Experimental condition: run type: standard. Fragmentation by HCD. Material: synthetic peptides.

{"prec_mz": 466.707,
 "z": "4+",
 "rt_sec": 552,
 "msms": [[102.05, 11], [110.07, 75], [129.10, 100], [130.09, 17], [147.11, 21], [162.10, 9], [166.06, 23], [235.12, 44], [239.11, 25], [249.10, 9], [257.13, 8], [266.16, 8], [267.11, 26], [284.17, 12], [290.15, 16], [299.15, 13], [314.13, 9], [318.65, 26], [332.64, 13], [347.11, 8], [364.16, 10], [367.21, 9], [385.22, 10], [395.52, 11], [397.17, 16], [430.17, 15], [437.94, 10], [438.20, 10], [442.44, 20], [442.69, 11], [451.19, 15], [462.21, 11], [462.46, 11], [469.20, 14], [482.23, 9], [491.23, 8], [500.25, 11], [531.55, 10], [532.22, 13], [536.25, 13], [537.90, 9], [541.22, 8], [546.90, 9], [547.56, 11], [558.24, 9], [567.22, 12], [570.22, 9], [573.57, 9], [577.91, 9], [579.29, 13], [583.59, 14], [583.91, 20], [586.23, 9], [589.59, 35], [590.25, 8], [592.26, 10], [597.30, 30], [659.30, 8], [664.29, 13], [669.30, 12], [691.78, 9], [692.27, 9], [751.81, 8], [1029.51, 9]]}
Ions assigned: 147.11 -> y1 +K; 284.17 -> y2 +H; 385.22 -> y3 +T; 500.25 -> y4 +D; 597.30 -> y5 +P; 299.15 -> y5^2+; 536.25 -> y9^2+; 669.30 -> y11^2+ +HE; 589.59 -> y14^3+ +HEY; 442.44 -> y14^4+; 235.12 -> b2 +PH; 364.16 -> b3 +E; 664.29 -> b5 +YH; 332.64 -> b5^2+; 397.17 -> b6^2+ +E; 570.22 -> b9^2+ +C(+57.02)GE; 129.10 -> y1-H2O; 130.09 -> y1-NH3; 266.16 -> y2-H2O; 367.21 -> y3-H2O; 482.23 -> y4-H2O; 579.29 -> y5-H2O; 290.15 -> y5-H2O^2+; 592.26 -> y10-NH3^2+; 462.21 -> prec-H2O^4+; 462.46 -> prec-NH3^4+; 239.11 -> internal TH; 249.10 -> internal HE-H2O; 267.11 -> internal HE; 314.13 -> internal PDT; 430.17 -> internal HEY; 451.19 -> internal PDTH; 102.05 -> E immonium; 110.07 -> H immonium; 442.69 -> y14^4+ isotope
ID: PHEYHEC(+57.02)GEKPDTHK, very high, 99%
Modifications: carbamidomethylation on C7 | Molecular formula: C79H114N24O27S | Intensity explained: 68% | Backbone bonds with an ion: 12 of 14